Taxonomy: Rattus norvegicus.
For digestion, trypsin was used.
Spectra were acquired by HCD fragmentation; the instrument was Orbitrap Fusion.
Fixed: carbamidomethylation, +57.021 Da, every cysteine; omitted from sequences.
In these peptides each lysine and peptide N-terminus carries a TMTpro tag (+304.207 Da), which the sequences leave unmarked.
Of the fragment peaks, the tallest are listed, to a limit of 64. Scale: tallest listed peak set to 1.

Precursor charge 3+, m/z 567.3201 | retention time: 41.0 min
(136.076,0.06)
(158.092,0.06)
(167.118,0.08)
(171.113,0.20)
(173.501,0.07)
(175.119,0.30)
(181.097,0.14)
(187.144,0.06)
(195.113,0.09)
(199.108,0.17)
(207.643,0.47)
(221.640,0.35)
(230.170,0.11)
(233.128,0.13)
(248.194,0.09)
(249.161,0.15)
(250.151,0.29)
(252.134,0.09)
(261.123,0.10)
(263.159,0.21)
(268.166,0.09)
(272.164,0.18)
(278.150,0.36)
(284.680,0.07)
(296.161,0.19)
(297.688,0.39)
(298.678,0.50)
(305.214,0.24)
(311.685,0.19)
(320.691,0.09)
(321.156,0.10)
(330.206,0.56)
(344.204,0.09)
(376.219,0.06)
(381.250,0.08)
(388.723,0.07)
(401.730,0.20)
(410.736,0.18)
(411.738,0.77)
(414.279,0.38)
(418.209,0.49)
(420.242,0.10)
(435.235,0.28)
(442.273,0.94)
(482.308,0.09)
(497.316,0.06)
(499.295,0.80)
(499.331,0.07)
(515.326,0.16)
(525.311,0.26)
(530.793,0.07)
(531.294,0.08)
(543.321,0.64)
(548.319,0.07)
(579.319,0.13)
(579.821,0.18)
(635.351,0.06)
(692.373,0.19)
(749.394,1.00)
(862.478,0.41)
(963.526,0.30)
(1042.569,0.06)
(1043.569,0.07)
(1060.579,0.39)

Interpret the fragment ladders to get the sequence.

The precursor m/z of 567.3201 at charge 3+ translates to a neutral mass of 1698.938 Da.

From the C-terminus, the y series, with water plus one proton (19.018) as its origin:
y1 175.119: +156.101 = R
y3 435.235: +260.116 = a gap that may be L/I + M(+15.99), or P + Y (this step gives no order)
y4 548.319: +113.084 = L/I
y5 635.351: +87.032 = S
y6 692.373: +57.022 = G
y7 749.394: +57.021 = G
y8 862.478: +113.084 = L/I
y9 963.526: +101.048 = T
y10 1060.579: +97.053 = P
MH+ exceeds the last y ion by 639.37, corresponding to a stretch that the mass alone does not identify

b-ion series, N-terminus onward, starting at 1.007 (a proton):
b1 442.273: +441.266 = H with the terminal +304.21
b2 543.321: +101.048 = T

Given the precursor mass, the b ion at 543.321 and the y ion at 1060.579 break bonds that are 97.05 apart: P

Partial sequence: HTPPTLGGSL<gap 260.116>R. Any L could be I.

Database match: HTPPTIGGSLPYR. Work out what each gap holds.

Gap 260.116 -> PY (260.116)
Calculated mass 1698.938 Da; observed 1698.938 Da.

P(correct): 99%
Fragment matches:
175.12	y1 +R
435.24	y3 +PY
548.32	y4 +L
635.35	y5 +S
692.37	y6 +G
749.39	y7 +G
862.48	y8 +I
963.53	y9 +T
1060.58	y10 +P
530.79	y10++
579.32	y11++ +P
442.27	b1 +H
221.64	b1++
543.32	b2 +T
272.16	b2++
320.69	b3++ +P
158.09	y1-NH3
321.16	y2-NH3
418.21	y3-NH3
531.29	y4-NH3
1042.57	y10-H2O
525.31	b2-H2O
263.16	b2-H2O++
311.69	b3-H2O++
410.74	b5-H2O++
414.28	a1
515.33	a2
167.12	internal-PP-CO
171.11	internal-IG
181.10	internal-TP-H2O
195.11	internal-PP
199.11	internal-TP
233.13	internal-PY-CO
261.12	internal-PY
278.15	internal-TPP-H2O
296.16	internal-TPP
136.08	immonium Y
305.21	whole tag
579.82	y11++ iso1
1043.57	y10-H2O iso1